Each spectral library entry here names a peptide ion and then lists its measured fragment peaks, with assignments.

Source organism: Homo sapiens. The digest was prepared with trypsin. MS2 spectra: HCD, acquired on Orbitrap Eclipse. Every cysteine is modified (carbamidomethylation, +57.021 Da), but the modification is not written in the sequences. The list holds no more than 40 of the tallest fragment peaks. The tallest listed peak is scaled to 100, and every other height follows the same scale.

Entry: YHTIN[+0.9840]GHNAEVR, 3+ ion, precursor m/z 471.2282
101.071 (rel. int. 13)
110.071 (rel. int. 100) (immonium H)
127.086 (rel. int. 17)
129.102 (rel. int. 13)
136.075 (rel. int. 20) (immonium Y)
143.081 (rel. int. 17)
143.118 (rel. int. 48)
155.081 (rel. int. 13)
158.092 (rel. int. 13) (y1-NH3)
166.061 (rel. int. 16)
171.076 (rel. int. 26)
175.118 (rel. int. 39) (y1)
181.585 (rel. int. 41)
187.144 (rel. int. 35)
228.113 (rel. int. 15)
273.135 (rel. int. 18) (a2)
274.187 (rel. int. 39) (y2)
284.103 (rel. int. 17)
301.129 (rel. int. 71) (b2)
303.179 (rel. int. 11)
391.698 (rel. int. 15) (y7^2)
416.874 (rel. int. 12) (y11^3)
417.208 (rel. int. 16) (y11^3 iso1)
427.959 (rel. int. 15)
428.206 (rel. int. 16)
444.688 (rel. int. 21)
444.957 (rel. int. 23)
445.210 (rel. int. 26)
449.214 (rel. int. 14) (y8^2)
465.228 (rel. int. 35) (precursor-H2O^3)
465.556 (rel. int. 38) (precursor-NH3^3)
474.267 (rel. int. 18) (y4)
556.278 (rel. int. 25) (y10^2)
570.272 (rel. int. 76)
570.606 (rel. int. 87)
588.311 (rel. int. 40) (y5)
704.828 (rel. int. 11)
705.325 (rel. int. 11)
782.388 (rel. int. 12) (y7)
897.419 (rel. int. 21) (y8)
ID confidence: high, 99%